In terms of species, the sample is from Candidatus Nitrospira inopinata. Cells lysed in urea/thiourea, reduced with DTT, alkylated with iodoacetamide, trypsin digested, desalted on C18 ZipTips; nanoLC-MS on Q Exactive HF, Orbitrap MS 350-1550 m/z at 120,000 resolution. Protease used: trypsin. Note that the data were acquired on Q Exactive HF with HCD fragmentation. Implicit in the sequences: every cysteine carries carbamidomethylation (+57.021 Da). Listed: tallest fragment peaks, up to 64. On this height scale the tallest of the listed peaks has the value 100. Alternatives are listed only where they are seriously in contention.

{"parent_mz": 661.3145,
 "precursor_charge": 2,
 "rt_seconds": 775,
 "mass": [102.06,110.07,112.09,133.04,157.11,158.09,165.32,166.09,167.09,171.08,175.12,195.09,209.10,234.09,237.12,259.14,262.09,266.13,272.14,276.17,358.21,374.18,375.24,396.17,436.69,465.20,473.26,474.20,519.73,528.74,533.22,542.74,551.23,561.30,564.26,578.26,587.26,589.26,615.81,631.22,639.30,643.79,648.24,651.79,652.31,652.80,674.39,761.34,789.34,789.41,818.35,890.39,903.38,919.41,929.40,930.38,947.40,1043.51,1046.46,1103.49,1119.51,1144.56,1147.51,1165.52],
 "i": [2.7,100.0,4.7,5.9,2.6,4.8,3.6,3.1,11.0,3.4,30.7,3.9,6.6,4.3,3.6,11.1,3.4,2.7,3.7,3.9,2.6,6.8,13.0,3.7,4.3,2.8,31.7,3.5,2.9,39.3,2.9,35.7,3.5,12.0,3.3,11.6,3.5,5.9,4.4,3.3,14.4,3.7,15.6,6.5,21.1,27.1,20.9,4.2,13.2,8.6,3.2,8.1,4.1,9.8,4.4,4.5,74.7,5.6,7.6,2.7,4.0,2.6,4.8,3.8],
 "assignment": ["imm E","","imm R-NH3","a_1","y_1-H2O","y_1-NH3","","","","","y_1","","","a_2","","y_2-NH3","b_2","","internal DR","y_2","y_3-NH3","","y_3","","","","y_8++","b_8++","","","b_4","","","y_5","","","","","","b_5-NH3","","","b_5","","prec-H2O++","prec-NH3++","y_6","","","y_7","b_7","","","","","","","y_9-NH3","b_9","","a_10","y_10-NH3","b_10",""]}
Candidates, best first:
1. CTDRDIGEVTR - 0.99
Elemental formula: C51H88N18O21S; Explained intensity: 39%; Bonds covered: 9 of 10; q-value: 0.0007; Organism: Candidatus Nitrospira; Order not fixed by the main ion series: C1-T2